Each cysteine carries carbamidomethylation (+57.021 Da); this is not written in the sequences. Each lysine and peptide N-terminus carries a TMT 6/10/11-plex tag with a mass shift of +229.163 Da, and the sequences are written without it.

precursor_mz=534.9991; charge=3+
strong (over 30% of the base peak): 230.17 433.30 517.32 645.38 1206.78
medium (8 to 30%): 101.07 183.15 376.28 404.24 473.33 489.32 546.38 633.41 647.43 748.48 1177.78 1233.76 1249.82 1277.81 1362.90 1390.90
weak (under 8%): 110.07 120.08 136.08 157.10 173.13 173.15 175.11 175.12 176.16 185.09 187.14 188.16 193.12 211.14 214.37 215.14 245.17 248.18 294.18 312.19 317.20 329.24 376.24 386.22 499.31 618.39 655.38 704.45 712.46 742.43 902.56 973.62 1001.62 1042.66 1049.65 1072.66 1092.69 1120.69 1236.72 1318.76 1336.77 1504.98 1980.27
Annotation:
ion	m/z
y1 +K	376.28
y2 +G	433.30
y3 +L	546.38
y4 +T	647.43
y5 +T	748.48
b1 +S	317.20
b2 +S	404.24
b3 +L	517.32
b4 +Q	645.38
b5 +P	742.43
b2-H2O	386.22
b3-H2O	499.31
a2	376.24
a3	489.32
internal-PI-CO	183.15
internal-IT-CO	187.14
internal-PI	211.14
internal-IT	215.14
internal-PIT-H2O	294.18
internal-PIT	312.19
Imm-Q	101.07
cleaved tag	230.17
Candidate: SSLQPITTLGK
Probability correct: 99%
Modified residues: only the fixed ones; Molecular formula: C66[13C]8H129N15[15N]2O21; Calculated monoisotopic mass: 1601.9758 Da; Precursor error: -0.2 ppm; Intensity explained: 65%; Bonds covered: 10 of 10; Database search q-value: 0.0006; Taxon: Homo sapiens

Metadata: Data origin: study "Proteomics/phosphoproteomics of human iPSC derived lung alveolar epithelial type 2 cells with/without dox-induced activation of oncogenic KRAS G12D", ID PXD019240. Material from Homo sapiens was analysed. Recorded for this sample: strain: iPSC line with NKX2-1 GFP and SFTPC tdTomato reporters; material: iPSC-derived alveolar epithelial type 2 cells; genotype: doxycycline-inducible KRAS G12D in AAVS1; extract: whole proteome; tmt mix: doxycycline vs vehicle. Peptides were produced with trypsin as the protease. Instrument = Q Exactive HF-X. Charge deconvolution was applied to those fragments whose charge was readable.